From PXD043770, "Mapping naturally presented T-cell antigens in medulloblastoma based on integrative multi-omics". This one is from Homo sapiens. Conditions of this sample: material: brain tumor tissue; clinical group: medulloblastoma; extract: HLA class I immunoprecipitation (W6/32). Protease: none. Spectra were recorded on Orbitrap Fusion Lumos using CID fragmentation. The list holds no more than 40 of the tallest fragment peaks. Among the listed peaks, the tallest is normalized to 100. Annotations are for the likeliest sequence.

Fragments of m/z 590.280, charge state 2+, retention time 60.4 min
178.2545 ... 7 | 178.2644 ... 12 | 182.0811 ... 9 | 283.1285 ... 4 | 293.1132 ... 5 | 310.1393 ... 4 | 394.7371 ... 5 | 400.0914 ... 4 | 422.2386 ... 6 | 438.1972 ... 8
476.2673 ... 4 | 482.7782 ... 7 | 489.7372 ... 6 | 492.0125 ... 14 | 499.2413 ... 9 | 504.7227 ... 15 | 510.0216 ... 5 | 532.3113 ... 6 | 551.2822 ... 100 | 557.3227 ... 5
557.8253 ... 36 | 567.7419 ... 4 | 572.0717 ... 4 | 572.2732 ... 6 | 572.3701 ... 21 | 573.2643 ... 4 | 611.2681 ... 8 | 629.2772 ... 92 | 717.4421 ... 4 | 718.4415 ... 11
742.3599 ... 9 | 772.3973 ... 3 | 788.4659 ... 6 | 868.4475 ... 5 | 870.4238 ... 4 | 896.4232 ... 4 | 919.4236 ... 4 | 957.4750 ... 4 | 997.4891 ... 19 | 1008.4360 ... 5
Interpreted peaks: y1 +Y at 182.0811 | y2 +Q at 310.1393 | y3 +Q at 438.1972 | y4 +L at 551.2822 | b6 at 629.2772 | b7 +L at 742.3599 | b8 +Q at 870.4238 | y2-NH3 at 293.1132 | b6-H2O at 611.2681
Likeliest peptide: EEAEGILQQY
Confidence: 0.90
Modified residues: none; Calculated monoisotopic mass: 1178.5455 Da; Explained intensity: 49%; Bonds covered: 4 of 9; Protein: LIM and calponin homology domains-containing protein 1 (LIMCH1, Q9UPQ0); Residues: 437-446